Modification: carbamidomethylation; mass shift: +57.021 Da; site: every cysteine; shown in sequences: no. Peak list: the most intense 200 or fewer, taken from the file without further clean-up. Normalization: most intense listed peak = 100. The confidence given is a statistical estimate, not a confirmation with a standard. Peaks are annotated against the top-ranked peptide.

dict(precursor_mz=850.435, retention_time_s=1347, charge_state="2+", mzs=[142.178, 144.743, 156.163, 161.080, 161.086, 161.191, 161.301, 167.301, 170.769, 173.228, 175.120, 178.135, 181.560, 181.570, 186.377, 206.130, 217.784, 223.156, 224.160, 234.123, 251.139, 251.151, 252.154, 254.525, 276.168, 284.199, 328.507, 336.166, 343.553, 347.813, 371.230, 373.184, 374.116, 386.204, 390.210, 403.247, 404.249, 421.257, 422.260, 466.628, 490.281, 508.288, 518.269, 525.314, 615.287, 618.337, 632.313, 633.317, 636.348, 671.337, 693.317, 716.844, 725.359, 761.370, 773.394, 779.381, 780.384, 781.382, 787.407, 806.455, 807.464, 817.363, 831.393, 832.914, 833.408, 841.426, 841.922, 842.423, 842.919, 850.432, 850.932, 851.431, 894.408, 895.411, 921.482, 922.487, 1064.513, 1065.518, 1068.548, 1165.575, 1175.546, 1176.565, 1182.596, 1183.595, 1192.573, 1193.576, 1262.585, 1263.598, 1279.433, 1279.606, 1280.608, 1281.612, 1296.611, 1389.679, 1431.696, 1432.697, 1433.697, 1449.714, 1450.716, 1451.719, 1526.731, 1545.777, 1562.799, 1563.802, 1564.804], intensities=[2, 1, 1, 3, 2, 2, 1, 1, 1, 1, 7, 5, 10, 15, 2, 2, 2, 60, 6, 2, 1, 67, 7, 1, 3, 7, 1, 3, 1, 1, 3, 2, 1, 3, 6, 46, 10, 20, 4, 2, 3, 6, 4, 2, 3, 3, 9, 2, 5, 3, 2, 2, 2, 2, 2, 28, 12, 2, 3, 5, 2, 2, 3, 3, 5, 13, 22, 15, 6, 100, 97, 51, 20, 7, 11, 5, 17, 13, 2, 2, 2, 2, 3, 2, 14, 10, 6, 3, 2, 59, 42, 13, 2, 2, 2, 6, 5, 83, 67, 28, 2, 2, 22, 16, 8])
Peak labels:
175.12 → y(1)+
276.17 → y(2)+
390.21 → y(3)+
518.27 → y(4)+
632.31 → y(5)+
779.38 → y(6)+
894.41 → y(7)+
1064.51 → y(8)+
1192.57 → y(9)+
1279.61 → y(10)+
1449.71 → y(11)+
725.36 → y(11)++
1562.80 → y(12)+
251.15 → b(2)+
421.26 → b(3)+
508.29 → b(4)+
636.35 → b(5)+
806.46 → b(6)+
921.48 → b(7)+
1068.55 → b(8)+
1182.60 → b(9)+
373.18 → y(3)-NH3+
615.29 → y(5)-NH3+
761.37 → y(6)-H2O+
1175.55 → y(9)-NH3+
1262.59 → y(10)-NH3+
1431.70 → y(11)-H2O+
1432.70 → y(11)-NH3+
716.84 → y(11)-NH3++
1545.78 → y(12)-NH3+
773.39 → y(12)-NH3++
403.25 → b(3)-H2O+
490.28 → b(4)-H2O+
618.34 → b(5)-H2O+
1165.58 → b(9)-NH3+
223.16 → a(2)+
841.43 → precursor-H2O++
841.92 → precursor-NH3++
850.43 → precursor++
284.20 → int LK[+42.0106]
371.23 → int LK[+42.0106]S
386.20 → int K[+42.0106]SQ
224.16 → a(2)+ isotope
252.15 → b(2)+ isotope
404.25 → b(3)-H2O+ isotope
422.26 → b(3)+ isotope
633.32 → y(5)+ isotope
780.38 → y(6)+ isotope
781.38 → y(6)+ 2nd isotope
807.46 → b(6)+ isotope
842.42 → precursor-NH3++ isotope
842.92 → precursor-NH3++ 2nd isotope
850.93 → precursor++ isotope
851.43 → precursor++ 2nd isotope
895.41 → y(7)+ isotope
922.49 → b(7)+ isotope
1065.52 → y(8)+ isotope
1183.60 → b(9)+ isotope
1193.58 → y(9)+ isotope
1263.60 → y(10)-NH3+ isotope
1280.61 → y(10)+ isotope
1281.61 → y(10)+ 2nd isotope
1433.70 → y(11)-NH3+ isotope
1450.72 → y(11)+ isotope
1451.72 → y(11)+ 2nd isotope
1563.80 → y(12)+ isotope
1564.80 → y(12)+ 2nd isotope
Interpretation: HLK[+42.0106]SQK[+42.0106]DFNQNTR 0.90
Elemental formula: C72H114N24O24; Theoretical neutral mass: 1698.8438 Da; Explained intensity: 92%; Cleavages seen: 12 of 12; Source protein: 5'-3' exoribonuclease 1 (XRN1, P22147)

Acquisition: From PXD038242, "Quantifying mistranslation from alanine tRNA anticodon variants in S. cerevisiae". The specimen is from Saccharomyces cerevisiae. Sample details: material: cells; medium: medium lacking leucine and uracil. The protease used was trypsin. Setup: Orbitrap Eclipse, HCD.